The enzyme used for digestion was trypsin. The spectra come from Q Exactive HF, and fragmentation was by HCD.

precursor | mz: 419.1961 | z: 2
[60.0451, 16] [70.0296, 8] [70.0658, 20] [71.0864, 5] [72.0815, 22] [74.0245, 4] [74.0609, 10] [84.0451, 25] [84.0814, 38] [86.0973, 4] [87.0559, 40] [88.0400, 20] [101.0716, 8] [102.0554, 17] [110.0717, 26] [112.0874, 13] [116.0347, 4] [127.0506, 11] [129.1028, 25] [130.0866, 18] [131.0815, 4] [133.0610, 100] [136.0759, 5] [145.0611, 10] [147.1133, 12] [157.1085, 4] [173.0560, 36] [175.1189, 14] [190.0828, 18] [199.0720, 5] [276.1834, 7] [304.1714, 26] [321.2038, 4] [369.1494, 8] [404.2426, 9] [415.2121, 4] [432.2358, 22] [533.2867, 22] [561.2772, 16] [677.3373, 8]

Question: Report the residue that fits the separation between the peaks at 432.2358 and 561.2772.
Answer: They sit 129.0414 apart, and that matches glutamate (E) (residue mass 129.0426).

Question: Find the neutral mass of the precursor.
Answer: M = (m/z − 1.00728) × 2 = 836.378 Da.

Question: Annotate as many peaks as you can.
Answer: 60.05 is immonium S | 84.05 is immonium E-H2O | 87.06 is immonium N | 101.07 is immonium Q | 102.06 is immonium E | 112.09 is immonium R-NH3 | 116.03 is y1-NH3 | 133.06 is y1 | 173.06 is y2-NH3 | 190.08 is y2 | 276.18 is a2 | 404.24 is a3 | 415.21 is b3-NH3 | 432.24 is b3 | 533.29 is a4 | 561.28 is b4

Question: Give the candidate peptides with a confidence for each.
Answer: RFQESGN
Estimated confidence: very high

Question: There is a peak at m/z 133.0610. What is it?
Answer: m/z 133.0610: y1, the last residue (N), charge 1+.

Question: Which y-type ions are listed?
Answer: y1 and y2.

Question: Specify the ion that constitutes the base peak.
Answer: For m/z 133.0610, the assignment is y1: the last residue (N), charge 1+.